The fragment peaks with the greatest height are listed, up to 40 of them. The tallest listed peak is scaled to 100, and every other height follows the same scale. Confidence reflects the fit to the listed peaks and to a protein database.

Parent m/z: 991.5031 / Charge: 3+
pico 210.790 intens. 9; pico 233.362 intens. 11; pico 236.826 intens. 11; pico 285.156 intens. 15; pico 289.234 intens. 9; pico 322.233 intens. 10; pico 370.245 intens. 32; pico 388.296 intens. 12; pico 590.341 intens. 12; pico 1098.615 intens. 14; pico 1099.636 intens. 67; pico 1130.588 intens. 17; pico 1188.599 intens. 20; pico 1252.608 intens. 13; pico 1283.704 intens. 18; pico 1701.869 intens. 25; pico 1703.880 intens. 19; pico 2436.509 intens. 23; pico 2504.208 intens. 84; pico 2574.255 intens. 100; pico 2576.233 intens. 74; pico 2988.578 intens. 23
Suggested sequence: GGLGLAEDTSDAAISC(cam)QQVGPIELSDKIK (prob. 0.90)
Elemental formula: C125H210N34O47S; Mass error: +2.2 ppm; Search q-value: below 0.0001; Precursor neutral mass: 2971.487 Da
Assignments: 285.156 is b4; 388.296 is y3; 590.341 is y5; 1099.636 is y10; 1130.588 is y21 2+; 1252.608 is y23 2+; 1701.869 is y15; 2504.208 is y23

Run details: The sample was obtained from Salmonella enterica subsp. enterica serovar Typhimurium str. 14028S. Conditions of this sample: strain: 14028s (NCTC 12023); genotype: wild type; material: whole cell lysate; treatment: growth temperature 20 °C; medium: LB medium. For digestion, trypsin was used. MS/MS acquired on Q Exactive.